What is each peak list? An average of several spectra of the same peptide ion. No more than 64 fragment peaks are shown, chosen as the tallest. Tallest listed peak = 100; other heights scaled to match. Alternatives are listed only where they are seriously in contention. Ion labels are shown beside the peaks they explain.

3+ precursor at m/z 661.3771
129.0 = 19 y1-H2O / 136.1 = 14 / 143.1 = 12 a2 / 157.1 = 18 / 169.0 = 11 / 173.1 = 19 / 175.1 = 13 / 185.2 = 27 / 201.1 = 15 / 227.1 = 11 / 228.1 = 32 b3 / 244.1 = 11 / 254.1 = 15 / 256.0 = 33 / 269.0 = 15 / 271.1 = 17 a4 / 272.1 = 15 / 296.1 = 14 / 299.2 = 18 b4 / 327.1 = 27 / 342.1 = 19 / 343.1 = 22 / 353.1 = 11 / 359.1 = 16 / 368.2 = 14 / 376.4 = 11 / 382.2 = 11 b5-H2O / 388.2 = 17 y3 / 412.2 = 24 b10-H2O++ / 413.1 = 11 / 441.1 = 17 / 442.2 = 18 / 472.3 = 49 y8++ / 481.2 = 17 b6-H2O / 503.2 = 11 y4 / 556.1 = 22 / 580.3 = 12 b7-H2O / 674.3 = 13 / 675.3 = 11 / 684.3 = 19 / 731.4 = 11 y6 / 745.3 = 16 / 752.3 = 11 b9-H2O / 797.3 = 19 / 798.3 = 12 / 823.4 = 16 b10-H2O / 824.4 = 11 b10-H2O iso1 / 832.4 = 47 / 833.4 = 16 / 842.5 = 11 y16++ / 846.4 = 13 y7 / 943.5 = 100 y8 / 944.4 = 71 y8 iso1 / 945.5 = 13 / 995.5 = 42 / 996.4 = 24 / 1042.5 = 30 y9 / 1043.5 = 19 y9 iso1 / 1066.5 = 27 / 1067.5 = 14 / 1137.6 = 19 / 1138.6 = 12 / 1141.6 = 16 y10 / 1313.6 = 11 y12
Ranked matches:
  LGGATVVATAVVPDEVDKIK: 99%
Intensity explained: 44%
Order not fixed by the main ion series: L1-G3, T5-A8, T9-A10, E15-V16, K18-K20

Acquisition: The biological material was derived from Zea mays. MS2 fragmentation method: HCD. Fragment masses are of low resolution, good to about 0.5 m/z.